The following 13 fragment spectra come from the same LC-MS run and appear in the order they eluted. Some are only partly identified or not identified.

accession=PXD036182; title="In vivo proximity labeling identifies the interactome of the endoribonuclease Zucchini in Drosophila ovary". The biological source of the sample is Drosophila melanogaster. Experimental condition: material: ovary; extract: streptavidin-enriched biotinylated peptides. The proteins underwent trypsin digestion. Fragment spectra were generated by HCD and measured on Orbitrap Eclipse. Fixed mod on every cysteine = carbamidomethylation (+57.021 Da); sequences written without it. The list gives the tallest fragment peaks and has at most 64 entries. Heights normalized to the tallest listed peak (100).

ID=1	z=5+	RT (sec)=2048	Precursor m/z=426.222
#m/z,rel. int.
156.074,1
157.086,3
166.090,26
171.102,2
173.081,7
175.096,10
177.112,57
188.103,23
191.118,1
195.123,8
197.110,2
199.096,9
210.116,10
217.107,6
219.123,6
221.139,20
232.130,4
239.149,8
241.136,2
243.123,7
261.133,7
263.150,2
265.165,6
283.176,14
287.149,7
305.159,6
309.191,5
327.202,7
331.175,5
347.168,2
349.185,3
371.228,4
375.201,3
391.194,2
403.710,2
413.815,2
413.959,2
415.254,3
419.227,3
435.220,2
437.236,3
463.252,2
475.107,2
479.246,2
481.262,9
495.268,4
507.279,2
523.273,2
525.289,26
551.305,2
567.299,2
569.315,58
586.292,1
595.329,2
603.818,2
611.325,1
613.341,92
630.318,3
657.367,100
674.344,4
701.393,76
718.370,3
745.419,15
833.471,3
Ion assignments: y5 = 495.27 | y11(2+) = 603.82 | y9-NH3(2+) = 523.27 | y3(2+) = 171.10
Likeliest peptide: MKIGLCAFSGYKIYPGHGK, 0.60; something unlisted, 0.40

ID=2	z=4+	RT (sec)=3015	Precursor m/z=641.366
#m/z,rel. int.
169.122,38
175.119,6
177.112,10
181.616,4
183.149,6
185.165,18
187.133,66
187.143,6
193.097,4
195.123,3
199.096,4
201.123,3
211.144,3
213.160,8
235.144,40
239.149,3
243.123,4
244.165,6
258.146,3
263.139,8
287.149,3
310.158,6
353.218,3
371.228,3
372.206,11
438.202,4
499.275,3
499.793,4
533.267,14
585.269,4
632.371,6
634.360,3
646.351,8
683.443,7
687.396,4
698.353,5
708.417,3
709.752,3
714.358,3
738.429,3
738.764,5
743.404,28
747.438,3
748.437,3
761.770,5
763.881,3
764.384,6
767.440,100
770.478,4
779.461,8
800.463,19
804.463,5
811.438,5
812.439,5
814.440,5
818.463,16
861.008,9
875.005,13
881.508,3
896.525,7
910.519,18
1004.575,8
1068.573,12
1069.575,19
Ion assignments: y20(3+) = 767.44 | a2 = 235.14 | y6 = 743.40 | y21(3+) = 800.46 | b16(2+) = 910.52 | b14(2+) = 818.46 | y4 = 533.27 | b15(2+) = 875.01 | y6(2+) = 372.21 | y5 = 646.35 | b2 = 263.14 | y1 = 175.12 | int. PL-CO = 183.15 | y7 = 814.44 | y19(3+) M+1 = 738.76 | int. LS = 201.12 | y19(3+) = 738.43 | int. PL = 211.14
Likeliest peptide: YVSSPLRLSTRVLYIAPITQER, 0.90
PTMs: none; Calculated mass: 2561.4330 Da; Cleavages seen: 9 of 21; Protein match: Tripeptidyl-peptidase 2 (TppII, Q9V6K1); Protein positions: 1051-1072; Protein's organism: Drosophila melanogaster
Likely interfering peptide: IVSAVLLFGSM[Oxidation]K, 2+, precursor 640.87. Ions: b2 = 213.16 | b4 = 371.23 | y4 = 438.20 | y5 = 585.27 | y6 = 698.35 | y7 = 811.44 | y10 = 1068.57

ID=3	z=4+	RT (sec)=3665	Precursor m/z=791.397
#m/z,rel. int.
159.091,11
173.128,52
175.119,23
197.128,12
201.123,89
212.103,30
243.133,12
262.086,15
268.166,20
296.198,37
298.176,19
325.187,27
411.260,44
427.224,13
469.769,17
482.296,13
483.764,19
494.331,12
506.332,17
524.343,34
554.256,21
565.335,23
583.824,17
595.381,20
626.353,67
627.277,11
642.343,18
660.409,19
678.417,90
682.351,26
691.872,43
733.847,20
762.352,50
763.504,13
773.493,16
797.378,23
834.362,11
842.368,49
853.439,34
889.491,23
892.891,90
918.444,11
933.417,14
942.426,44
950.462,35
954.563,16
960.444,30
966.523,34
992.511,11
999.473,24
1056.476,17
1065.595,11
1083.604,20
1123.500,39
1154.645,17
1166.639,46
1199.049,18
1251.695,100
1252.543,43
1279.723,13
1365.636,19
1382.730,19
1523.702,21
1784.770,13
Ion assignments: y14(2+) = 892.89 | b2 = 201.12 | a2 = 173.13 | y12(2+) = 762.35 | y13(2+) = 842.37 | b11 = 1166.64 | b4 = 411.26 | y15(2+) = 942.43 | y9 = 1252.54 | y8 = 1123.50 | b3-H2O = 296.20 | y24(3+) = 950.46 | int. PN = 212.10 | y7 = 960.44 | int. LPN = 325.19 | y5 = 682.35 | y6 = 797.38 | y1 = 175.12 | y12 = 1523.70 | y4 = 554.26 | y11(2+) = 733.85 | y10 = 1365.64 | int. SLP = 298.18 | y20(2+) = 1199.05 | b11(2+) = 583.82 | y17(2+) = 1056.48 | int. TC = 262.09 | y15-H2O(2+) = 933.42 | y14 = 1784.77 | b12 = 1279.72 | int. LE = 243.13
Likeliest peptide: LSLPNIKEGVDIVTCGTLEYYDKTYDR, 0.99
PTMs: only the fixed ones; Calculated mass: 3161.5591 Da; Cleavages seen: 19 of 26; Protein match: Eukaryotic translation initiation factor 3 subunit D-1 (eIF3d1, Q9VCK0); Protein positions: 188-214; Protein's organism: Drosophila melanogaster

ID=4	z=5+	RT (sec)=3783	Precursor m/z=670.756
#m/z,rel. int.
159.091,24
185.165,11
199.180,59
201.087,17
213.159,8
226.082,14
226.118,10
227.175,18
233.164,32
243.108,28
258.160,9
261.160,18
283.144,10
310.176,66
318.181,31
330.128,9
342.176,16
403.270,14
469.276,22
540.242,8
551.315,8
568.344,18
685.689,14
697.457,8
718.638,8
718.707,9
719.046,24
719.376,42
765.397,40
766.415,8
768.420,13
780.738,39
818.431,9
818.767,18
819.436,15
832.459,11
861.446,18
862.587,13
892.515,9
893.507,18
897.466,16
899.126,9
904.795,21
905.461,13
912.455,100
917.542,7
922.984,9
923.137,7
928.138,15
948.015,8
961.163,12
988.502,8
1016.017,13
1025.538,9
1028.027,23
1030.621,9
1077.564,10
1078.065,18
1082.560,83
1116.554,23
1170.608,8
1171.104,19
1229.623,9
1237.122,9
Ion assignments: b15-H2O(2+) = 912.46 | y2 = 310.18 | a2 = 199.18 | y18(3+) M+2 = 719.38 | y19(3+) = 780.74 | int. NQ = 243.11 | imm. W = 159.09 | y18(3+) M+1 = 719.05 | y17(2+) = 1028.03 | b4 = 469.28 | y19(2+) M+1 = 1171.10 | y8 = 893.51 | b5 = 568.34 | y21(3+) = 861.45 | y20(3+) M+1 = 818.77 | y18(2+) M+1 = 1078.07 | b2 = 227.18 | int. AE = 201.09 | b8 = 897.47 | int. NQV = 342.18 | y23(3+) = 928.14 | y17(3+) = 685.69 | b7 = 768.42 | y24(3+) = 961.16 | y18(2+) = 1077.56 | y18(3+) = 718.71 | int. AEE = 330.13 | y20(3+) = 818.43 | b5-NH3 = 551.32 | y16(2+) = 948.02 | y19(2+) = 1170.61
Likeliest peptide: LINQVAEEIWVCEKETVTKWKGGILDYK, 0.90
PTMs: only the fixed ones; Calculated mass: 3348.7428 Da; Cleavages seen: 11 of 27

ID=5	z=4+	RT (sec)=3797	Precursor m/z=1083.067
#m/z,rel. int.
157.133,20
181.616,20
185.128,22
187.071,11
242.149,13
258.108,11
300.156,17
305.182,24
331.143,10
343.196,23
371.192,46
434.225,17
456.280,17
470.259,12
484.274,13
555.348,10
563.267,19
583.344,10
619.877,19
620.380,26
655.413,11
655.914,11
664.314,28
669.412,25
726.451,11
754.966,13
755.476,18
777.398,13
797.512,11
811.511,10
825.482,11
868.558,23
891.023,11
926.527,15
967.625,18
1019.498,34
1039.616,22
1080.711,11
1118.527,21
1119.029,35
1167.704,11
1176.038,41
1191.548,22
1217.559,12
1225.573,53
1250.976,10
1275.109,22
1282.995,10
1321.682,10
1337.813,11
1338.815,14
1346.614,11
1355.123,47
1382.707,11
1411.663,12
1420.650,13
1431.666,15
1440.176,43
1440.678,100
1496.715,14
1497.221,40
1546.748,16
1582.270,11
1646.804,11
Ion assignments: y26(2+) M+1 = 1440.68 | y22(2+) = 1225.57 | y24(2+) = 1355.12 | b4 = 371.19 | y26(2+) = 1440.18 | y21(2+) = 1176.04 | y27(2+) M+1 = 1497.22 | y20(2+) M+1 = 1119.03 | y9 = 1019.50 | y6 = 664.31 | b12(2+) M+1 = 620.38 | b13(2+) = 669.41 | y3 = 305.18 | a4 = 343.20 | b10 = 1039.62 | y23(2+) = 1275.11 | b2 = 185.13 | y11 = 1191.55 | y20(2+) = 1118.53 | a2 = 157.13 | b12(2+) = 619.88 | y5 = 563.27 | y4 = 434.23 | int. GEI = 300.16 | a5 = 456.28 | y26-NH3(2+) = 1431.67 | b9 = 926.53 | y27(2+) = 1496.72 | b13 M+1 = 1338.82 | b5 = 484.27 | y13 = 1420.65 | y7 = 777.40 | b3 = 242.15 | y25(2+) = 1411.66 | int. AGE = 258.11 | b17(2+) = 891.02 | y24-NH3(2+) = 1346.61 | int. GE = 187.07 | b8 = 825.48 | b13 = 1337.81 | b11 = 1167.70 | a6 = 555.35 | int. GLC = 331.14 | b6 = 583.34
Likeliest peptide: LAGEIVNKTLKAVIGLCVVDASVREICTQGDNQLTEETGK, 0.99
PTMs: only the fixed ones; Calculated mass: 4328.2356 Da; Cleavages seen: 26 of 39

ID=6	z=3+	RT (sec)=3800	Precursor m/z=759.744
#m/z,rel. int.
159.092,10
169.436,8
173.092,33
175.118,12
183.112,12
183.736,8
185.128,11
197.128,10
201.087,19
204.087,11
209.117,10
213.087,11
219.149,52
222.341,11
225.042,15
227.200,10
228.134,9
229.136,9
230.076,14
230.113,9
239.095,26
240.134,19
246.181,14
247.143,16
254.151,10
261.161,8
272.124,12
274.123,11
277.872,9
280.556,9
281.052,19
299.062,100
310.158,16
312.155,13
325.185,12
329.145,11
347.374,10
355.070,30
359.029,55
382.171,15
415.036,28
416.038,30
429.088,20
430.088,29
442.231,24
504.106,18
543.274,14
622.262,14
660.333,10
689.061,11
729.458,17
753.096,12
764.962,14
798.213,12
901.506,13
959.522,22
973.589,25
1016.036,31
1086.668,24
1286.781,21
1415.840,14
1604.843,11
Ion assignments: a2 = 219.15 | y19(2+) = 1016.04 | y9 = 973.59 | y10 = 1086.67 | y12 = 1286.78 | y7 = 729.46 | b2 = 247.14 | y13 = 1415.84 | y14(2+) = 764.96 | y2 = 246.18 | y17(2+) = 901.51 | b2-H2O = 229.14
Likeliest peptide: VFNDSGEIESIIMLGQKAVVK, 0.90
PTMs: none; Calculated mass: 2276.2086 Da; Cleavages seen: 9 of 20; Protein match: DNA-binding protein modulo (mod, P13469); Protein positions: 439-459; Protein's organism: Drosophila melanogaster

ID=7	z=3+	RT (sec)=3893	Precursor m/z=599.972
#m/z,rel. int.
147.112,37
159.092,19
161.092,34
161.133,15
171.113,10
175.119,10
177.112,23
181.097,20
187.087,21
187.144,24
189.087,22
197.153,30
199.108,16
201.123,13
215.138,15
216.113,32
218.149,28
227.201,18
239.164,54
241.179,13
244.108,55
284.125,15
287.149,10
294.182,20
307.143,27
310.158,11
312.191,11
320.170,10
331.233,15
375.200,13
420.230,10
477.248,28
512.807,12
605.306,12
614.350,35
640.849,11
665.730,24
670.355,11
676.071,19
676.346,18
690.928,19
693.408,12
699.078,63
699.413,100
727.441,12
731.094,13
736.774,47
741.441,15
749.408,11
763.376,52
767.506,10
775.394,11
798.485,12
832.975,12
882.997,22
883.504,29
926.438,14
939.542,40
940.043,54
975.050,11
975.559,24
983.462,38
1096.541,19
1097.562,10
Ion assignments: b2 = 244.11 | y7 = 763.38 | y9 = 983.46 | y1 = 147.11 | a2 = 216.11 | y4 = 477.25 | y2 = 307.14 | int. PTL-H2O = 294.18 | imm. W = 159.09 | y10 = 1096.54 | y6 = 676.35 | y8 = 926.44 | y5 = 605.31 | int. PTL = 312.19 | y3 = 420.23
Likeliest peptide: GWFPTLLGYSAQGLCK, 0.99
PTMs: only the fixed ones; Calculated mass: 1796.8920 Da; Cleavages seen: 11 of 15; Protein match: Phosphate carrier protein, mitochondrial (Mpcp2, Q9XZE4); Protein positions: 119-134; Protein's organism: Drosophila melanogaster

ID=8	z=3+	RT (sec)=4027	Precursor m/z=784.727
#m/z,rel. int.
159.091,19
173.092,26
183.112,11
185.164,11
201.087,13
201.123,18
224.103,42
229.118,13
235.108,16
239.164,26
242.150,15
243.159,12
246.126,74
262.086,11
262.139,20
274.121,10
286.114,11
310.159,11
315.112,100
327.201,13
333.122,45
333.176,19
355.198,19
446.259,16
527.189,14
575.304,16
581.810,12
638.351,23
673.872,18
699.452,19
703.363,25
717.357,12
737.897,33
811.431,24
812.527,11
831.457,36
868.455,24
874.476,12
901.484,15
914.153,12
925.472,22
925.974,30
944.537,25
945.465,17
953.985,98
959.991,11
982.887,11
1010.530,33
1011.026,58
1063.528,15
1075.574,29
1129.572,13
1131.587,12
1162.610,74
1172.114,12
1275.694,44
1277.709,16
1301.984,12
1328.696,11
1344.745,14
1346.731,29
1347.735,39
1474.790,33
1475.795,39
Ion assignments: b3-H2O = 315.11 | y18(2+) = 953.99 | int. CI-CO = 246.13 | y10 = 1162.61 | y19(2+) M+1 = 1011.03 | b3 = 333.12 | y11 = 1275.69 | y12 M+1 = 1347.74 | y14 M+1 = 1475.80 | y7 = 831.46 | y14 = 1474.79 | y14(2+) = 737.90 | y19(2+) = 1010.53 | y17(2+) M+1 = 925.97 | y9 = 1075.57 | y12 = 1346.73 | b2 = 173.09 | y8 = 944.54 | y6 = 703.36 | y16(2+) = 868.46 | y15(2+) = 811.43 | y11(2+) = 638.35 | y17(2+) = 925.47 | y2 = 262.14 | y3 = 333.18 | int. IS = 201.12 | y12(2+) = 673.87 | y4 = 446.26 | y5 = 575.30 | y10(2+) = 581.81 | int. GNN = 286.11 | int. TC = 262.09 | int. IS-H2O = 183.11 | int. CI = 274.12
Likeliest peptide: ATCIGNNFGAAISMLKQELADK, 0.99
PTMs: only the fixed ones; Calculated mass: 2351.1614 Da; Cleavages seen: 18 of 21; Protein match: Proteasome subunit alpha type-4 (Prosalpha3, P18053); Protein positions: 161-182; Protein's organism: Drosophila melanogaster

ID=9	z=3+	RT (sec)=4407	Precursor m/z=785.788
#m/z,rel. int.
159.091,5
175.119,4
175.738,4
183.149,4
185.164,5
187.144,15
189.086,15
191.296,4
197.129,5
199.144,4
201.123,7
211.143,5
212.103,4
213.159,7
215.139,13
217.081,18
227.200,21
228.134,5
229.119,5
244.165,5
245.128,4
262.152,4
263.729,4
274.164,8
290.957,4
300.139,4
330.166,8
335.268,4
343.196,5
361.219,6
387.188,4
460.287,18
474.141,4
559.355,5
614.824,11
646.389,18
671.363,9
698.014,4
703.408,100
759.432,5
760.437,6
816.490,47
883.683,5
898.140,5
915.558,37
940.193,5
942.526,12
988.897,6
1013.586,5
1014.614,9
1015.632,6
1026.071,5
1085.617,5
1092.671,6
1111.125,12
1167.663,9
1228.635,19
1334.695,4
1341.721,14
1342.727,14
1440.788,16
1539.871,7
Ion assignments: y7 = 703.41 | y8 = 816.49 | y9 = 915.56 | b12 = 1228.64 | y4 = 460.29 | b2 = 217.08 | y6 = 646.39 | b14 = 1440.79 | a2 = 189.09 | b13 M+1 = 1342.73 | b13 = 1341.72 | b12(2+) = 614.82 | y10 = 1014.61 | b13(2+) = 671.36 | b3 = 330.17 | b15 = 1539.87 | int. IV = 213.16 | int. LD-CO = 201.12 | y3 = 361.22 | int. IV-CO = 185.16 | y7-H2O(2+) = 343.20 | y20(2+) = 1013.59 | y5 = 559.36 | int. LD = 229.12 | y2 = 262.15 | b4 = 387.19 | y2-NH3 = 245.13 | int. VV = 199.14 | y1 = 175.12
Likeliest peptide: SEIGLDSGLKLDIVVIGSVVVSR, 0.99
PTMs: none; Calculated mass: 2354.3421 Da; Cleavages seen: 14 of 22; Protein match: LD30155p (lost, Q9VN21); Protein positions: 148-170; Protein's organism: Drosophila melanogaster

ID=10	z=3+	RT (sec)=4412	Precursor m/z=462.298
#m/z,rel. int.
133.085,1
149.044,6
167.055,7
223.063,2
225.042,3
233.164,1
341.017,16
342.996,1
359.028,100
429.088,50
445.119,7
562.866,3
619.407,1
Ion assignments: y9(2+) = 562.87 | a2 = 233.16 | y10(2+) = 619.41
Likeliest peptide: FLQVLNLILRR, 0.60; something unlisted, 0.40

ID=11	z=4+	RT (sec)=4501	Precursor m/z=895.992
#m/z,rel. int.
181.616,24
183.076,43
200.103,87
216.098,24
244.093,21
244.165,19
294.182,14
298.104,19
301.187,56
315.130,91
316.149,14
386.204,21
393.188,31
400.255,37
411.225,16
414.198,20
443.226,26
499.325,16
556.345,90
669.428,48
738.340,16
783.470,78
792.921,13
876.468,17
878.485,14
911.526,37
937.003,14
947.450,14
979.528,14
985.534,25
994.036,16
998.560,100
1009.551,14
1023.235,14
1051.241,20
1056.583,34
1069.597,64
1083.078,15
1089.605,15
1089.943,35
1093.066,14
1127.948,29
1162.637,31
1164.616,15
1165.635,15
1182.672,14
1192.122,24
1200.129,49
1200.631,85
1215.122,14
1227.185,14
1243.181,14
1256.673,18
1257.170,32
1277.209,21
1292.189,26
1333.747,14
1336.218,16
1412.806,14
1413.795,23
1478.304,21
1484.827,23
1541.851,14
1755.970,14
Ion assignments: y10 = 998.56 | b3 = 315.13 | y6 = 556.35 | b2 = 200.10 | b21(2+) M+1 = 1200.63 | y8 = 783.47 | y11 = 1069.60 | y3 = 301.19 | b21(2+) = 1200.13 | y7 = 669.43 | b2-NH3 = 183.08 | y4 = 400.26 | y9 = 911.53 | y30(3+) M+1 = 1089.94 | y29(3+) = 1056.58 | b22(2+) M+1 = 1257.17 | y21(2+) = 1162.64 | y31(3+) = 1127.95 | int. SQNL = 443.23 | b23(2+) = 1292.19 | int. SQ = 216.10 | int. QD = 244.09 | a4 = 386.20 | y23(2+) = 1277.21 | b4 = 414.20 | y2 = 244.17 | b3-NH3 = 298.10 | b22(2+) = 1256.67 | y5 = 499.33 | b19(2+) = 1083.08 | y30(3+) = 1089.61 | b20(2+) = 1164.62 | y12 = 1182.67 | y24(2+) = 1333.75 | int. DVT = 316.15
Likeliest peptide: AQDVTLESAITKYFTLRQVYAIASQNLGVVGPK, 0.99
PTMs: none; Calculated mass: 3579.9301 Da; Cleavages seen: 19 of 32; Protein match: Complex I assembly factor Egm, mitochondrial (Egm, Q5U117); Protein positions: 392-424; Protein's organism: Drosophila melanogaster

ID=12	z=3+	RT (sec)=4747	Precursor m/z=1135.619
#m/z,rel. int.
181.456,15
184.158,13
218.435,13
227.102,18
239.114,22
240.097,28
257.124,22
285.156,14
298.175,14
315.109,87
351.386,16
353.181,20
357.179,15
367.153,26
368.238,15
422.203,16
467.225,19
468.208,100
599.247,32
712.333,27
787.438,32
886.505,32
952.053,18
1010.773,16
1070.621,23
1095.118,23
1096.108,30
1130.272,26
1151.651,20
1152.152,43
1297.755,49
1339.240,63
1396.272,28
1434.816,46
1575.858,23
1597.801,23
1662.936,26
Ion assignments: b4-NH3 = 468.21 | y12 = 1297.76 | y13 = 1434.82 | y21(2+) M+1 = 1152.15 | y7 = 787.44 | y8 = 886.51 | b5-NH3 = 599.25 | b2-NH3 = 240.10 | b6-NH3 = 712.33 | b15-H2O = 1597.80 | y10 = 1070.62 | y20(2+) = 1095.12 | b2-H2O = 239.11 | b2 = 257.12 | y21(2+) = 1151.65 | b3-NH3 = 353.18 | b4-H2O = 467.23 | y17(2+) = 952.05 | int. QLD = 357.18
Likeliest peptide: QQLDMLSSTVIASQLQNLHNLAIVQQTLAAR, 0.90
PTMs: none; Calculated mass: 3403.8246 Da; Cleavages seen: 9 of 30; Protein match: Protein cup (cup, Q9VMA3); Protein positions: 906-936; Protein's organism: Drosophila melanogaster

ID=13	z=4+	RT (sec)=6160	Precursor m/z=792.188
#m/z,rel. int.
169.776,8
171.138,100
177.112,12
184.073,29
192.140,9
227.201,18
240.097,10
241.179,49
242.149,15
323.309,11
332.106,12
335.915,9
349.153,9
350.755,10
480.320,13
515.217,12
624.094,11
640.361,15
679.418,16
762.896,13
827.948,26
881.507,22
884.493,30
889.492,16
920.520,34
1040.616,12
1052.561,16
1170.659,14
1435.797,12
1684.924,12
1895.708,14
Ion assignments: y9 = 920.52 | y16(2+) = 884.49 | y15(2+) = 827.95 | b9 = 881.51 | int. VAA = 242.15 | b6 = 640.36 | y11 = 1170.66 | y14-NH3(2+) = 762.90
Likeliest peptide: LPTSQLVAAFEQLLLQNEHLGLTQLGGFK, 0.60; something unlisted, 0.40